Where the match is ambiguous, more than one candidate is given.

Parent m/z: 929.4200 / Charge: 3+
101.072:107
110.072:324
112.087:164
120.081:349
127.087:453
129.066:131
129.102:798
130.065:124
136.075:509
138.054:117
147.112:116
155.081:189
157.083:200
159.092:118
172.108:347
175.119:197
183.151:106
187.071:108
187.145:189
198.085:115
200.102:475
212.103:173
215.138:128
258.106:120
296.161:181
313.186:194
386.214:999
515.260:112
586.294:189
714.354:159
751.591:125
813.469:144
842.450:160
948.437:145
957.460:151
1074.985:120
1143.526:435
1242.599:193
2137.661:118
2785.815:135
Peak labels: y1 = 175.119, y4 = 386.214, y5 = 515.260, y6 = 586.294, y7 = 714.354, y8 = 842.450, y9 = 957.460, y11 = 1143.526, y12 = 1242.599, b2 = 200.102, b3 = 313.186, b3-NH3 = 296.161, a1 = 101.072, a2 = 172.108, PG-CO internal = 127.087, PG internal = 155.081, GE internal = 187.071, PGG internal = 212.103, EQ internal = 258.106, imm. R-NH3 = 112.087, imm. W = 159.092
Likeliest peptide: QALGQGGEEQAC[Carbamidomethyl]WEVGEDKQAEPGGR
Posterior probability: 90%
Alternative assignments: nothing close
Mods: carbamidomethylation on C12; Formula: C114H176N36O44S; Matched intensity: 57%; Cleavages seen: 11 of 25; From protein: Rho GTPase-activating protein 30 (ARHGAP30, Q7Z6I6); Location: 643-668; Protein's organism: Homo sapiens; Observed mass: 2785.238 Da; Stretches of unproven order: Q1-A2, G4-E14, G16-E17, P23-G25

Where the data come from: Sample species: Homo sapiens. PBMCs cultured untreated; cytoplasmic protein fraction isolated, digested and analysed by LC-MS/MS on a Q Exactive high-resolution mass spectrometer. Recorded for this sample: material: peripheral blood mononuclear cells; treatment: untreated control; extract: cytoplasmic proteins; method: LC-MS/MS, Q Exactive. The enzyme used for digestion was trypsin. Fragment ions were generated by HCD.